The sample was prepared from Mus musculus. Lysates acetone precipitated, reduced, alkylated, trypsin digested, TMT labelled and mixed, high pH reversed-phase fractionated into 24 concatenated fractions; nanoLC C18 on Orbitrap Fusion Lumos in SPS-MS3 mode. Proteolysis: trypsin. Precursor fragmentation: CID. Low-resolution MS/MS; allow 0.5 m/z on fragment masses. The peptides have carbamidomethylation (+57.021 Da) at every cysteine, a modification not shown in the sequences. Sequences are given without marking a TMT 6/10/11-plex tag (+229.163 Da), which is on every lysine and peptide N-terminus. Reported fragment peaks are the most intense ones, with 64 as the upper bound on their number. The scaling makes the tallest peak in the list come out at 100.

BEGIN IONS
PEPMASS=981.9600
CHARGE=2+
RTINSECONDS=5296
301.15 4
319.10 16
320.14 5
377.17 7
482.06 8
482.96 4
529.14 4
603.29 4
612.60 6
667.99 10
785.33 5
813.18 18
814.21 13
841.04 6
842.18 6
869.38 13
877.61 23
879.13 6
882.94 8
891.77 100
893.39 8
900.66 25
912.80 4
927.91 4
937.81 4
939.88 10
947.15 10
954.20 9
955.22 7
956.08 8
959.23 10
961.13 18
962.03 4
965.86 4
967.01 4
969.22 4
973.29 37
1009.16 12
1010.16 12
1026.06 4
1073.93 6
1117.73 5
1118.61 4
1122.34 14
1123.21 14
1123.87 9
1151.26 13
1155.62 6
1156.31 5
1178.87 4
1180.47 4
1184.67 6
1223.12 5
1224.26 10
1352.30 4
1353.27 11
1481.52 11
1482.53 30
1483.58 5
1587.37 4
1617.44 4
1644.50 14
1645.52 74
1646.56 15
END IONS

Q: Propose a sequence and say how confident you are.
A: FFCEPVLTEEYHY
Probability: 98%

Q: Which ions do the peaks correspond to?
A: {"319.10": "y2", "482.06": "y3", "841.04": "y6", "954.20": "y7", "377.17": "b1", "813.18": "b4", "1009.16": "b6", "1122.34": "b7", "1352.30": "b9", "1481.52": "b10", "1644.50": "b11", "891.77": "b12²⁺", "785.33": "a4", "955.22": "y7 iso1"}

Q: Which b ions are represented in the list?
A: b1, b4, b6, b7, b9, b10, b11 and b12.

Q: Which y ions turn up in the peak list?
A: y2, y3, y6 and y7.

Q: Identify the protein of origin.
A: Formin-like 2 (Fmnl2, A2AQW2), residues 1073 to 1085.

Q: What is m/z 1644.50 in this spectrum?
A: m/z 1644.50 is b11: the first 11 residues (FFCEPVLTEEY), charge 1+.